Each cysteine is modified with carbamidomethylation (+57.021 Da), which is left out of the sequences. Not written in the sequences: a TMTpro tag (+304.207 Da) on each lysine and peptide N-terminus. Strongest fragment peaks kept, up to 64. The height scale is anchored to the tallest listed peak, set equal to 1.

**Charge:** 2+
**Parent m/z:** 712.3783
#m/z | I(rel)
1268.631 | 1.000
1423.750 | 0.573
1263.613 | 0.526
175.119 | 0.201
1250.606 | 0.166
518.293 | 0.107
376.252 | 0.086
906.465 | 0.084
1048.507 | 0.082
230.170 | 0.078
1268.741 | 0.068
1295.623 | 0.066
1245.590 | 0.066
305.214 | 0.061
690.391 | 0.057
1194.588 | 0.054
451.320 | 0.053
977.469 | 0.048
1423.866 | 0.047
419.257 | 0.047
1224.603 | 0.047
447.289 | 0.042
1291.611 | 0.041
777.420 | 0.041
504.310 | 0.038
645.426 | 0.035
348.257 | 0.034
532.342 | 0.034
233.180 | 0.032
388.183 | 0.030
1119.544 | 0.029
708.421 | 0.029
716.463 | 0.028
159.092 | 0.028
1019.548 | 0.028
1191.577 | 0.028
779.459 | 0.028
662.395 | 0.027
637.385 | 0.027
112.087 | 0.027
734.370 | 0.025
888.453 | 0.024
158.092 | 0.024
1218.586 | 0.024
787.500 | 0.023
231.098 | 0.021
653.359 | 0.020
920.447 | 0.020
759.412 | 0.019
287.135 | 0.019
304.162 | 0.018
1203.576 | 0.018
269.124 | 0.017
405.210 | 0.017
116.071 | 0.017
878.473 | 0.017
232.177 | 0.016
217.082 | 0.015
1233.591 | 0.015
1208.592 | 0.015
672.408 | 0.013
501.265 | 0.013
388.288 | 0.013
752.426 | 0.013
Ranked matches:
- AAGWSELTER (0.99)
Modifications: only the fixed ones
Calculated mass: 1422.7428 Da
Precursor mass error: -0.5 ppm
Bonds covered: 9 of 9
Taxon: Python bivittatus
Assigned peaks:
immonium R-NH3 112.087
y1-NH3 158.092
immonium W 159.092
y1 175.119
y2-NH3 287.135
y2 304.162
whole tag 305.214
a1 348.257
b1 376.252
y3-NH3 388.183
y3 405.210
b2 447.289
y4-NH3 501.265
b3 504.310
y4 518.293
a4 662.395
b4 690.391
y6 734.370
b5-H2O 759.412
b5 777.420
a6 878.473
b6-H2O 888.453
b6 906.465
y7 920.447
y8 977.469
b7 1019.548
y9 1048.507
precursor 1423.750

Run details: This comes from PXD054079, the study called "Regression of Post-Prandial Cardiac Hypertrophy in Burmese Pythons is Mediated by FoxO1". Sampled organism(s): Python bivittatus. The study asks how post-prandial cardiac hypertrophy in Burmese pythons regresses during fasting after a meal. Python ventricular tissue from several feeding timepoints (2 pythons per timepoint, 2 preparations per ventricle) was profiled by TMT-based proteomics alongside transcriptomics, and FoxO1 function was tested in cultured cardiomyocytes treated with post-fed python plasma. Sample conditions: material: heart ventricle tissue; mixed: pooled feeding timepoints (TMT multiplex). Proteins were proteolysed with trypsin. What were the spectra measured on? Q Exactive HF-X. These are deconvoluted peaks, so an ion of higher charge, the precursor included, can appear at its 1+ m/z.